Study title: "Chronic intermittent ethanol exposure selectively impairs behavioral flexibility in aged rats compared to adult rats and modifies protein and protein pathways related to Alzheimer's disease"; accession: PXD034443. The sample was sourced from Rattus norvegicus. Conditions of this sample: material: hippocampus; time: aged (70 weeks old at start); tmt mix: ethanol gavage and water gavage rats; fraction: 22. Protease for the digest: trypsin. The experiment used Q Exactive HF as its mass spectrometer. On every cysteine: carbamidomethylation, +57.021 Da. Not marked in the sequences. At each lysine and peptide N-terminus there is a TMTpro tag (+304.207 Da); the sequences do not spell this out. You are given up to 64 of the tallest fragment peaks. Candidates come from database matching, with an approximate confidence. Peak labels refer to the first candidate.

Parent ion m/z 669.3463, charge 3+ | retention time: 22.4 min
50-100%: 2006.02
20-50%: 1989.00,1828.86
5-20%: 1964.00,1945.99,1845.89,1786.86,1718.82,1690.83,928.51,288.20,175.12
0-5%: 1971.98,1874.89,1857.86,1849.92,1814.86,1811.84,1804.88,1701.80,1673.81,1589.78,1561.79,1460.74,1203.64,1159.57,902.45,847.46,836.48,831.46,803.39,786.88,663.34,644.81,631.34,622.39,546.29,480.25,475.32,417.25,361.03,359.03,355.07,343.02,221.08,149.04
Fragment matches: y1 +R at 175.12; y2 +L at 288.20; y3 +E at 417.25; y4 +E at 546.29; y6 +QE at 803.39; y7^2 +R at 480.25; y9 +AE at 1159.57; y10^2 +E at 644.81; b4 at 847.46; b7 +AER at 1203.64; b9 +QE at 1460.74; b10 +E at 1589.78; b11 +E at 1718.82; b10-17^2 at 786.88; b11-17 at 1701.80; a10 at 1561.79; a11 at 1690.83; p-18^3 at 663.34; p at 2006.02
Rank 1: QREEAERQEEELR 99%
Modified residues: only the fixed ones
Chemical formula: C75[13C]7H137N25[15N]2O31
Monoisotopic mass: 2005.0149 Da
Mass error: +1.1 ppm
Intensity explained: 55%
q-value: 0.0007
Protein: Capping protein inhibiting regulator of actin dynamics (Cracd, A0ABK0LCY4)
Organism: Rattus norvegicus
Neutral mass: 2005.017 Da
Stretches of unproven order: Q1-E3, A5-E6, Q8-E9